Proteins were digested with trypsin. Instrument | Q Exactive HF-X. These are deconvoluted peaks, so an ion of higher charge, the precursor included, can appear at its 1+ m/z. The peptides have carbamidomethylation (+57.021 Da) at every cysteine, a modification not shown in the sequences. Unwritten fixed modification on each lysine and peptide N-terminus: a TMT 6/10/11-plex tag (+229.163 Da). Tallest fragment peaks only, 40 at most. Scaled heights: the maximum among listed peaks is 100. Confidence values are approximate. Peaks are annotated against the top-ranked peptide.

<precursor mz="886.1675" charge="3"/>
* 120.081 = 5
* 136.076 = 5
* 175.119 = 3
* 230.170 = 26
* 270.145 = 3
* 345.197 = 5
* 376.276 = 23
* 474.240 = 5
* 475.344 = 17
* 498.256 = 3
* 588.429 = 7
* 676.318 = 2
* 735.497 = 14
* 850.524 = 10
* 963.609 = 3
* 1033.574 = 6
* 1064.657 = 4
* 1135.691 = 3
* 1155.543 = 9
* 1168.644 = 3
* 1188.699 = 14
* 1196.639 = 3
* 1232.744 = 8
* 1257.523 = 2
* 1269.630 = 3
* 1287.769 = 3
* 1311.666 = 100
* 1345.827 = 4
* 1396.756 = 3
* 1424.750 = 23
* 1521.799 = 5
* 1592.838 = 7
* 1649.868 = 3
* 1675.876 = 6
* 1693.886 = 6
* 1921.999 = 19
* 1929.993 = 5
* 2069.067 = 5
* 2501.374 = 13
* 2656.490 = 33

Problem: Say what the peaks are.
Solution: 376.28 -> y1 | 475.34 -> y2 | 588.43 -> y3 | 735.50 -> y4 | 850.52 -> y5 | 963.61 -> y6 | 1064.66 -> y7 | 1135.69 -> y8 | 1232.74 -> y9 | 1345.83 -> y10 | 345.20 -> b1 | 474.24 -> b2 | 676.32 -> b4 | 1033.57 -> b5 | 1196.64 -> b6 | 1311.67 -> b7 | 1424.75 -> b8 | 1521.80 -> b9 | 1592.84 -> b10 | 1693.89 -> b11 | 1922.00 -> b13 | 2069.07 -> b14 | 1675.88 -> b11-18 | 1168.64 -> a6 | 1396.76 -> a8 | 2656.49 -> parent | 270.15 -> int PAT | 498.26 -> int PATID | 120.08 -> imm(F) | 136.08 -> imm(Y) | 230.17 -> cleaved tag

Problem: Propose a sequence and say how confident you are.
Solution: DEMAKYDLPATIDFIVK
Chance of being right: 0.99
Could also be: none

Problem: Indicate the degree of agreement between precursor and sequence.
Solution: With a calculated m/z of 886.1673, the error comes to +0.2 ppm.

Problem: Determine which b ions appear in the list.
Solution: b1, b2, b4, b5, b6, b7, b8, b9, b10, b11, b13 and b14.

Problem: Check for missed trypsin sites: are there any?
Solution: 1 left uncut: after K5.